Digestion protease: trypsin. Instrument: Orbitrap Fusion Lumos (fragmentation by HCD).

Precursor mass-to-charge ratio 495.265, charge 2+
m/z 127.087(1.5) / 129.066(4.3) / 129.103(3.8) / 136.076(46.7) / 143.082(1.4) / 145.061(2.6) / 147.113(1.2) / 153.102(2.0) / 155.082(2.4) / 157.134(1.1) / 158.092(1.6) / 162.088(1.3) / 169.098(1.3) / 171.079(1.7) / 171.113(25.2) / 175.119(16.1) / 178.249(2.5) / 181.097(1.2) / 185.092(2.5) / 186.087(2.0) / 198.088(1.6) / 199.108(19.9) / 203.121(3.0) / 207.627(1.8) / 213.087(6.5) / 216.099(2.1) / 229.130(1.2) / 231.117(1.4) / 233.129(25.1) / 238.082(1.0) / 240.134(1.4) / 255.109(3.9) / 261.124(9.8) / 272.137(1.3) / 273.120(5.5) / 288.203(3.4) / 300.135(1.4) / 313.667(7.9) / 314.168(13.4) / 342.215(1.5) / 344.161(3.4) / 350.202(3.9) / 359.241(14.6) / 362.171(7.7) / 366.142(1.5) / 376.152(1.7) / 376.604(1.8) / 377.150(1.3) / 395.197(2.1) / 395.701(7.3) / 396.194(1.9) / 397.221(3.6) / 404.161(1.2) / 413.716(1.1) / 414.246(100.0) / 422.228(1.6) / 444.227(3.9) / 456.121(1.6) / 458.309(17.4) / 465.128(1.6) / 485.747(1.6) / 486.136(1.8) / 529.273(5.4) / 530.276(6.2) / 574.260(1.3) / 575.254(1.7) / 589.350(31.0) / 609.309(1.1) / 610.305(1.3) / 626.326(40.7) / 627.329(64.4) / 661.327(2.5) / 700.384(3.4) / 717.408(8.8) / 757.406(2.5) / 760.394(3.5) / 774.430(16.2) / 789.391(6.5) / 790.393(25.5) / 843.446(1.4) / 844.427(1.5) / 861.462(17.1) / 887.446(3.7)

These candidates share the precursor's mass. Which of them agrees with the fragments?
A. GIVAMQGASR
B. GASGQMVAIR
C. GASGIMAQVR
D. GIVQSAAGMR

Option B.

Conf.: 99%
Matched peaks:
129.066,b2
158.092,y1-17
175.119,y1
198.088,b3-18
216.099,b3
255.109,b4-18
273.120,b4
288.203,y2
342.215,y3-17
359.241,y3
404.161,internal SGQM
422.228,y8-18^2
458.309,y4
589.350,y5
700.384,y6-17
717.408,y6
757.406,y7-17
774.430,y7
843.446,y8-18
861.462,y8
Likely co-fragmented peptide: TPYPDPAAR [z=2] - b2 199.108, b3 362.171, y4 414.246, y5 529.273, y6 626.326, y7 789.391